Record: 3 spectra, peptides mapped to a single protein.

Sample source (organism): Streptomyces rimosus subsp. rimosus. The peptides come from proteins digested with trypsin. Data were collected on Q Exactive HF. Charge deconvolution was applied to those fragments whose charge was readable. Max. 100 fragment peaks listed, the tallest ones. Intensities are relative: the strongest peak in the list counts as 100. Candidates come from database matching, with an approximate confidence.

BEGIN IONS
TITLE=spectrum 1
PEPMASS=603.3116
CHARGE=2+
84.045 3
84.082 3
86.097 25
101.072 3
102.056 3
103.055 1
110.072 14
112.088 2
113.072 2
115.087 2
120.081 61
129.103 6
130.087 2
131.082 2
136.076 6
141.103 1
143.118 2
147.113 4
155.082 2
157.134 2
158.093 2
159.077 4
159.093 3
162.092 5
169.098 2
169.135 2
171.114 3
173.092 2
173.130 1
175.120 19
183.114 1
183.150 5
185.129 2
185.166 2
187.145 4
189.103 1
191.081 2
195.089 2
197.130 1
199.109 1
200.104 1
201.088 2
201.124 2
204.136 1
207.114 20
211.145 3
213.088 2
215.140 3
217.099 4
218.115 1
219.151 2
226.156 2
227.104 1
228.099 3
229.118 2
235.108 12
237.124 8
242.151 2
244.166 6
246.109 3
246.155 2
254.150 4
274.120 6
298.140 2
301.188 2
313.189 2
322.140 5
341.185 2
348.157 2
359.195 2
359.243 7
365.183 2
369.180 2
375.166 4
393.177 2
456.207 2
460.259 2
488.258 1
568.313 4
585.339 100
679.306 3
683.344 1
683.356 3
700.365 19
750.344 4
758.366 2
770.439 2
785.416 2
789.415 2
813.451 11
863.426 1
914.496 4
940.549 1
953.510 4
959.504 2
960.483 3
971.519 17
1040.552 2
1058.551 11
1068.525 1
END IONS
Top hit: FSGTLDPEALR
Certainty: 99%
Identified fragments:
imm. E-H2O: 84.045
imm. L/I: 86.097
imm. E: 102.056
imm. R-NH3: 112.088
imm. F: 120.081
internal GT-CO: 131.082
internal AL-CO: 157.134
y1-NH3: 158.093
internal GT: 159.077
internal EA-CO: 173.092
y1: 175.120
internal AL: 185.129
internal TL-CO: 187.145
internal TL-H2O: 197.130
internal PE-CO: 199.109
internal EA: 201.088
internal LD-CO: 201.124
a2: 207.114
internal DP: 213.088
internal TL: 215.140
b2-H2O: 217.099
internal PE: 227.104
internal SGT-H2O: 228.099
internal LD: 229.118
b2: 235.108
internal SGT: 246.109
b3-H2O: 274.120
internal PEA: 298.140
internal SGTL: 359.195
y3: 359.243
a4: 365.183
b4-H2O: 375.166
b4: 393.177
y5-NH3: 568.313
y5: 585.339
y6-NH3: 683.344
y6: 700.365
y7: 813.451
y8: 914.496
y9-H2O: 953.510
y9: 971.519
y10: 1058.551

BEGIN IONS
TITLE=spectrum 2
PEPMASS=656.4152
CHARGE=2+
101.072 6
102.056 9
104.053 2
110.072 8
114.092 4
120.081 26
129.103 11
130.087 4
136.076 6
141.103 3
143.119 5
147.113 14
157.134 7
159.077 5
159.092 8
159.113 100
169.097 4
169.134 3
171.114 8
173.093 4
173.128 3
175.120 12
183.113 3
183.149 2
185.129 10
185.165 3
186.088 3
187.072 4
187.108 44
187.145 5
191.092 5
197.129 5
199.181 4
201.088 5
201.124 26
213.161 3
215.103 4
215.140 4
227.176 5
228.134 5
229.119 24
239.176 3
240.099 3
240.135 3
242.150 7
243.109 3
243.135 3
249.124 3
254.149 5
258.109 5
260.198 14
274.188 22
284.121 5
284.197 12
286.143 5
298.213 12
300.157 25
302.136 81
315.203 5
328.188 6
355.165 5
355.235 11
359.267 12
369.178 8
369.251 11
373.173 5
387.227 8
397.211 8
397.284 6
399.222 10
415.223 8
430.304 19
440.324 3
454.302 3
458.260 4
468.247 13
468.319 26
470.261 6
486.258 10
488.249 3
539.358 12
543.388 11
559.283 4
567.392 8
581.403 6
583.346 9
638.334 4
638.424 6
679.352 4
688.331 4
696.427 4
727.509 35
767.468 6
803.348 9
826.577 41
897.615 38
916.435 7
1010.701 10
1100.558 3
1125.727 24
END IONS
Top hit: SVDLAVALLAVLK
Certainty: 99%
Identified fragments:
y1-H2O: 129.103
y1-NH3: 130.087
internal AV-CO: 143.119
y1: 147.113
internal LA-CO: 157.134
a2: 159.113
b2-H2O: 169.097
internal AV: 171.114
internal LA: 185.129
internal VL-CO: 185.165
b2: 187.108
internal LL-CO: 199.181
internal DL-CO: 201.124
internal VL: 213.161
internal VD: 215.103
internal LL: 227.176
internal DL: 229.119
internal AVA: 242.150
y2: 260.198
b3-H2O: 284.121
internal LAV: 284.197
internal ALL: 298.213
internal DLA: 300.157
b3: 302.136
internal VDL: 328.188
internal LAVA: 355.235
y3: 359.267
internal ALLA: 369.251
a4: 387.227
b4-H2O: 397.211
internal VALL: 397.284
internal VDLA: 399.222
b4: 415.223
y4: 430.304
a5: 458.260
b5-H2O: 468.247
b5: 486.258
y5: 543.388
y7: 727.509
y8: 826.577
y9: 897.615
y10: 1010.701
y11: 1125.727

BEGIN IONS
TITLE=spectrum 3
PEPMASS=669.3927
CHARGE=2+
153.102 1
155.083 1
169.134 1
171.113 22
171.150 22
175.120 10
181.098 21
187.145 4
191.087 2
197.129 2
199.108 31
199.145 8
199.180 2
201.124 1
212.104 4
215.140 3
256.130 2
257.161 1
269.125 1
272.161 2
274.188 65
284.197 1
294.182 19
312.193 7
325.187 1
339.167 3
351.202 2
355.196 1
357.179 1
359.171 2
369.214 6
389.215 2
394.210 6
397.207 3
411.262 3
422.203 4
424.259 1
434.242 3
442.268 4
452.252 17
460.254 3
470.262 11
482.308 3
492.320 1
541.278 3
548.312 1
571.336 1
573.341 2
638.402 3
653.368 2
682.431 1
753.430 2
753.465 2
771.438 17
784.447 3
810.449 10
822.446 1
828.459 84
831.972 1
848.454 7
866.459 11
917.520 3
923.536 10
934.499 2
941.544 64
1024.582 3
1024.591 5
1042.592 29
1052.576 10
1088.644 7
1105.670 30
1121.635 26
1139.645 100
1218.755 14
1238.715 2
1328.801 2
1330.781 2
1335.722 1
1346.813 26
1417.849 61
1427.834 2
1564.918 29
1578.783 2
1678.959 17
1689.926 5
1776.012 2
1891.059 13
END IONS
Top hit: VVPTLGTPIADVR
Certainty: 99%
Identified fragments:
internal VP-CO: 169.134
internal LG: 171.113
a2: 171.150
y1: 175.120
internal PT-H2O: 181.098
internal TL-CO: 187.145
internal VP: 197.129
internal PT: 199.108
b2: 199.145
internal TL: 215.140
internal GTP: 256.130
y2-NH3: 257.161
internal TLG: 272.161
y2: 274.188
internal PTL-H2O: 294.182
internal PTL: 312.193
internal PTLG: 369.214
y3: 389.215
internal PIAD: 397.207
internal VPTL: 411.262
y4: 460.254
internal PTLGT: 470.262
b5-H2O: 492.320
y5: 573.341
y6-NH3: 653.368
y7-H2O: 753.430
y7: 771.438
y8-H2O: 810.449
y8: 828.459
y9-H2O: 923.536
y9: 941.544
y10-H2O: 1024.582
y10: 1042.592
y11-H2O: 1121.635
y11: 1139.645
y12: 1238.715

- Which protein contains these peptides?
  Tyrocidine synthase 3 (tycC3, A0ABY3YY77).